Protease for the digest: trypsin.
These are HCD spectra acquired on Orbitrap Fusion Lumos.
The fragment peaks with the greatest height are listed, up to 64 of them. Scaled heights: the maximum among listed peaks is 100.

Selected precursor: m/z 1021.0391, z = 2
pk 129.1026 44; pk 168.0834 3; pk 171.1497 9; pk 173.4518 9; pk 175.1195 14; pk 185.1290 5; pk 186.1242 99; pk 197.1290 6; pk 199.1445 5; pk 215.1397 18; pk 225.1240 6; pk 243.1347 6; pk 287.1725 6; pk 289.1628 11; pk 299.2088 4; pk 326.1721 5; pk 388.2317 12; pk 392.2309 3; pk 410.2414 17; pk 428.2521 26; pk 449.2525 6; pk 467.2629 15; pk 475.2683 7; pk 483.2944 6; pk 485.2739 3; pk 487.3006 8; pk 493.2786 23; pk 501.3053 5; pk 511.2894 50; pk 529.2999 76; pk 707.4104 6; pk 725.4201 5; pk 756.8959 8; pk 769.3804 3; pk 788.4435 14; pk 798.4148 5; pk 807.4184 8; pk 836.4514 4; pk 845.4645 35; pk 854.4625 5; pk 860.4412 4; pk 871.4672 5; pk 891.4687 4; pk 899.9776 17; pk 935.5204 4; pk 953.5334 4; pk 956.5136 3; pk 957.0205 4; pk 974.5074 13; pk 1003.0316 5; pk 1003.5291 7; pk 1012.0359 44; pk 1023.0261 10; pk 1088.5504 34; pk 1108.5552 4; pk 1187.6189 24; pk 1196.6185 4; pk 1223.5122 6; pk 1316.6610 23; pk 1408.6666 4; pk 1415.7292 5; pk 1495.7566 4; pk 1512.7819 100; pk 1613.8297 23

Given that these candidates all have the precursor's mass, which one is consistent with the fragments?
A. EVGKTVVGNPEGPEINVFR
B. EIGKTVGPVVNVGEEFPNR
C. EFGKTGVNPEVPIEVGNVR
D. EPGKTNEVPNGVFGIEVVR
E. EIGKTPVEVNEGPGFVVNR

Best fit: E

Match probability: 99%
Peak annotations:
175.12 y1 +R
289.16 y2 +N
388.23 y3 +V
487.30 y4 +V
788.44 y7 +PGF
845.46 y8 +G
974.51 y9 +E
1088.55 y10 +N
1187.62 y11 +V
1316.66 y12 +E
1415.73 y13 +V
1512.78 y14 +P
756.90 y14^2
1613.83 y15 +T
807.42 y15^2
871.47 y16^2 +K
899.98 y17^2 +G
956.51 y18^2 +I
243.13 b2 +EI
428.25 b4 +GK
529.30 b5 +T
725.42 b7 +PV
854.46 b8 +E
953.53 b9 +V
1196.62 b11 +NE
1495.76 y14-17
798.41 y15-18^2
891.47 y17-17^2
225.12 b2-18
410.24 b4-18
511.29 b5-18
707.41 b7-18
836.45 b8-18
935.52 b9-18
769.38 b15-17^2
215.14 a2
501.31 a5
1012.04 p-18^2
171.15 int(VV-28)
186.12 int(GK)
197.13 int(PV)
199.14 int(VV)
287.17 int(GKT)
299.21 int(IGK)
326.17 int(PVE)
957.02 y18^2 M+1